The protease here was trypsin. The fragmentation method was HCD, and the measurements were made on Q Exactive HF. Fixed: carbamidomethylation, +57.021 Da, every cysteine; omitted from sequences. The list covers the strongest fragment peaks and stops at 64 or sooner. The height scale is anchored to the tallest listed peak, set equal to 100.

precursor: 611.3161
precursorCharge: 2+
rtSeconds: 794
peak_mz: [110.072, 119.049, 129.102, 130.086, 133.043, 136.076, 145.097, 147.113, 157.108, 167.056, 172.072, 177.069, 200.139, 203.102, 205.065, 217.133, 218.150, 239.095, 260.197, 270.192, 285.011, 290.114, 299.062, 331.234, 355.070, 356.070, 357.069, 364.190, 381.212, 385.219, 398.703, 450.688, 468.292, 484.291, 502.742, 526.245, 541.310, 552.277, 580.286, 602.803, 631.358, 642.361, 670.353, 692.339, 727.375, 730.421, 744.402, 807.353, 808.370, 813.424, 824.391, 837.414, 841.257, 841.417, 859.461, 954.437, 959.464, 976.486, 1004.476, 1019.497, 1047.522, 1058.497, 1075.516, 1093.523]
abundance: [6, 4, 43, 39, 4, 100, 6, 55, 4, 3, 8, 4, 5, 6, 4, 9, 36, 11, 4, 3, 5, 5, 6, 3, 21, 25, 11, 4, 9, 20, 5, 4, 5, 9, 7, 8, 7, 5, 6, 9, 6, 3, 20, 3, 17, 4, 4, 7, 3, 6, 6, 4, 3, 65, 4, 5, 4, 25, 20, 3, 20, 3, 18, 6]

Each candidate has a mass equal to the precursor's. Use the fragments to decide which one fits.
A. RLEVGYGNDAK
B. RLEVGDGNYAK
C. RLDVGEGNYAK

Option C, RLDVGEGNYAK. b and y ions matched: 6 for A, 12 for B and 16 for C.

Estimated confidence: confident
Assigned peaks:
m/z 129.102: y1-H2O
m/z 130.086: y1-NH3
m/z 136.076: immonium Y
m/z 147.113: y1
m/z 172.072: int GN
m/z 200.139: y2-H2O
m/z 218.150: y2
m/z 270.192: b2
m/z 364.190: b7++
m/z 381.212: y3
m/z 385.219: b3
m/z 484.291: b4
m/z 502.742: b9++
m/z 541.310: b5
m/z 552.277: y5
m/z 602.803: p-NH3++
m/z 642.361: a6
m/z 670.353: b6
m/z 727.375: b7
m/z 813.424: a8
m/z 824.391: b8-NH3
m/z 837.414: y8
m/z 841.417: b8
m/z 976.486: a9
m/z 1004.476: b9
m/z 1047.522: a10
m/z 1058.497: b10-NH3
m/z 1075.516: b10